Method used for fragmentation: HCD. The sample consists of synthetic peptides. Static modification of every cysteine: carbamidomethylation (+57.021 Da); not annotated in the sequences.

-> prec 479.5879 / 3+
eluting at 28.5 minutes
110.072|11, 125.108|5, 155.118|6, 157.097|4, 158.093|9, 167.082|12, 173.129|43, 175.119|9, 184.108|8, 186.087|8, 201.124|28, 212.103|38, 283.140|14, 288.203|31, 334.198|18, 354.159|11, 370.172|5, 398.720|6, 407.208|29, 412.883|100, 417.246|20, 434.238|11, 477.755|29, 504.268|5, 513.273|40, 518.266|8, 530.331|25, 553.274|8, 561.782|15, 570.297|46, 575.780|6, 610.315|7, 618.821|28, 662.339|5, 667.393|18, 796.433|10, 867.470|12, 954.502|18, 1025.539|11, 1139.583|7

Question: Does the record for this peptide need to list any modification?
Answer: None.

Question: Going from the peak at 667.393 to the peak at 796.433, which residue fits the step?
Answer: With a residue mass of 129.043, glutamate (E) matches the gap of 129.040.

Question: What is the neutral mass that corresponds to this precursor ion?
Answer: 1435.742 Da, calculated as (m/z − 1.00728) × 3.

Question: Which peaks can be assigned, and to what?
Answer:
175.12	y1+
288.20	y2+
417.25	y3+
530.33	y4+
667.39	y5+
334.20	y5++
796.43	y6+
398.72	y6++
867.47	y7+
434.24	y7++
954.50	y8+
477.76	y8++
1025.54	y9+
513.27	y9++
1139.58	y10+
618.82	y11++
412.88	y11+++
662.34	y12++
201.12	b2+
158.09	y1-NH3+
504.27	y9-H2O++
561.78	y10-NH3++
173.13	a2+
184.11	int(PN-CO)
186.09	int(NA)
212.10	int(PN)
283.14	int(PNA)
370.17	int(SPNA)
110.07	immonium H

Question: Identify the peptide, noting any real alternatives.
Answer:
1. LSPNASAEHLELR, secure, 99%